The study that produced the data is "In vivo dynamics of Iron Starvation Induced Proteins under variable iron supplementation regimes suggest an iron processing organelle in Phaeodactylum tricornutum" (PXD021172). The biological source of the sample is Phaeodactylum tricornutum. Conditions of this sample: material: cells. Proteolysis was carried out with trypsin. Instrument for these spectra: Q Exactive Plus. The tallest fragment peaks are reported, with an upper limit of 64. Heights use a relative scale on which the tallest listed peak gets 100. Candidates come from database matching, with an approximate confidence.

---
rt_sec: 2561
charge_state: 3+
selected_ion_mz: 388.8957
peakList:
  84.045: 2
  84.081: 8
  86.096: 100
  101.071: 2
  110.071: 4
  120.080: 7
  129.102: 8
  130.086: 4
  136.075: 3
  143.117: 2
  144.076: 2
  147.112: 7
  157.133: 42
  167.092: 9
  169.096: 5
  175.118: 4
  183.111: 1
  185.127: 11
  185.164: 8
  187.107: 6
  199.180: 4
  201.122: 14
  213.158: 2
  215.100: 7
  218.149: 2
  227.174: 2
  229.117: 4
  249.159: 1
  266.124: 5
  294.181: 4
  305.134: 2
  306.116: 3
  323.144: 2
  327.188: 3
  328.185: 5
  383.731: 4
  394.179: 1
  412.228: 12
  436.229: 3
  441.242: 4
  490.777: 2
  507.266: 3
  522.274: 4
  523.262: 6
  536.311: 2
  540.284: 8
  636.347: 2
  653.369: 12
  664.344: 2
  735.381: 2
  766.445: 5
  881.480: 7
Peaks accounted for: 147.112 -> y1 | 218.149 -> y2 | 412.228 -> y3 | 540.284 -> y4 | 653.369 -> y5 | 327.188 -> y5++ | 383.731 -> y6++ | 881.480 -> y7 | 441.242 -> y7++ | 490.777 -> y8++ | 185.127 -> b2 | 129.102 -> y1-H2O | 130.086 -> y1-NH3 | 201.122 -> y2-NH3 | 522.274 -> y4-H2O | 523.262 -> y4-NH3 | 636.347 -> y5-NH3 | 157.133 -> a2 | 185.164 -> internal LV-CO | 187.107 -> internal VD-CO | 199.180 -> internal LL-CO | 213.158 -> internal LV | 215.100 -> internal VD | 227.174 -> internal LL | 229.117 -> internal DL | 266.124 -> internal H[Carbamidomethyl]A | 323.144 -> internal QH[Carbamidomethyl] | 328.185 -> internal LVD | 394.179 -> internal QH[Carbamidomethyl]A | 436.229 -> internal LQH[Carbamidomethyl] | 507.266 -> internal LQH[Carbamidomethyl]A | 84.045 -> imm(Q-NH3) | 84.081 -> imm(K-NH3) | 86.096 -> imm(L/I) | 101.071 -> imm(Q) | 110.071 -> imm(H)
Proposed peptide: ALVDLLQH[Carbamidomethyl]AK, probable
Mods: carbamidomethylation on H8 | Chemical formula: C52H89N15O15 | Precursor error: -0.8 ppm | Share of listed intensity explained: 85% | Cleavages seen: 8 of 9 | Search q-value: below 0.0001 | Neutral mass: 1163.665 Da | Residues the ladder does not order: A1-L2